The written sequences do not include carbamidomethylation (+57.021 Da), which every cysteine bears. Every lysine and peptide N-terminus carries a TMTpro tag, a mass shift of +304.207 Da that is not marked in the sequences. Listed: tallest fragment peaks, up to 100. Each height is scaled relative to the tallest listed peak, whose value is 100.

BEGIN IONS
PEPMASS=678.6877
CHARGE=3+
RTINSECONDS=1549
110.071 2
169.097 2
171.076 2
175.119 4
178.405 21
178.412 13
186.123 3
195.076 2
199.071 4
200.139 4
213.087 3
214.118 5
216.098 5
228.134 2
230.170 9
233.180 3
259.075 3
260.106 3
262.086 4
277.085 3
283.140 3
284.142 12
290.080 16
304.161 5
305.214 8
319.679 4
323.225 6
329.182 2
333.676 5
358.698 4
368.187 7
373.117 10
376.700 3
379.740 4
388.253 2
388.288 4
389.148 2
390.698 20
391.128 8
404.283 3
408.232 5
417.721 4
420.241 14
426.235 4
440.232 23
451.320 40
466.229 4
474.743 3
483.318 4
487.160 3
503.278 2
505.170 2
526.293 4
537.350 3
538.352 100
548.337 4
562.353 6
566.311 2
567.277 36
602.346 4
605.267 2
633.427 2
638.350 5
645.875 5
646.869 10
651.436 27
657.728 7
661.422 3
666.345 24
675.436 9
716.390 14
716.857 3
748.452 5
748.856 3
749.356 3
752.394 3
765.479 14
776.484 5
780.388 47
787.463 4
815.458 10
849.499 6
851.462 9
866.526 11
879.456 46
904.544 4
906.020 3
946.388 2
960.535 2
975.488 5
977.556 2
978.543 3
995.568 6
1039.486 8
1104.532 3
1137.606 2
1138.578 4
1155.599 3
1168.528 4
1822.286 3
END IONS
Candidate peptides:
#1 DM[Oxidation]VNVCETNLSK (99%)
PTMs: oxidation on M2; Chemical formula: C72[13C]14H146N18[15N]4O29S2; Theoretical neutral mass: 2033.0419 Da; Precursor error: -0.3 ppm; Share of listed intensity explained: 64%; Bonds covered: 11 of 11; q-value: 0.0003; Precursor neutral mass: 2033.041 Da; Residues whose order the peaks leave open: none
Marked peaks: y1+ +K at 451.320; y2+ +S at 538.352; y3+ +L at 651.436; y4+ +N at 765.479; y5+ +T at 866.526; y6+ +E at 995.568; y7+ +C at 1155.599; b1+ +D at 420.241; b2+ +M[Oxidation] at 567.277; b3+ +V at 666.345; b4+ +N at 780.388; b5+ +V at 879.456; b6+ +C at 1039.486; b7+ +E at 1168.528; y3-H2O+ at 633.427; y4-NH3+ at 748.452; y5-NH3+ at 849.499; y6-H2O+ at 977.556; y6-NH3+ at 978.543; y7-NH3+ at 1138.578; b2-CH4SO+ at 503.278; b3-CH4SO+ at 602.346; b4-CH4SO+ at 716.390; b5-CH4SO+ at 815.458; b6-CH4SO+ at 975.488; b7-CH4SO+ at 1104.532; a3+ at 638.350; a4+ at 752.394; a5+ at 851.462; internal-VN-CO at 186.123; internal-NL-CO at 200.139; internal-VN at 214.118; internal-TN at 216.098; internal-NL at 228.134; internal-VC at 260.106; internal-CE-CO at 262.086; internal-CE at 290.080; internal-TNL at 329.182; internal-CET-H2O at 373.117; internal-VCE at 389.148; internal-CET at 391.128; internal-CETN at 505.170; intact tag at 305.214

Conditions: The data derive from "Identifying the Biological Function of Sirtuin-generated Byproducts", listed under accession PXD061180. This one is from Homo sapiens. Experimental condition: strain: HCT116; material: cell lysate; extract: soluble fraction after 48-58 °C heat gradient; multiplexed treatments: water control, O-acetyl-ADP-ribose, ADP-ribose, nicotinamide, NAD, AMP (1 mM each). The digesting enzyme was trypsin. Data were collected with HCD fragmentation on Orbitrap Fusion Lumos.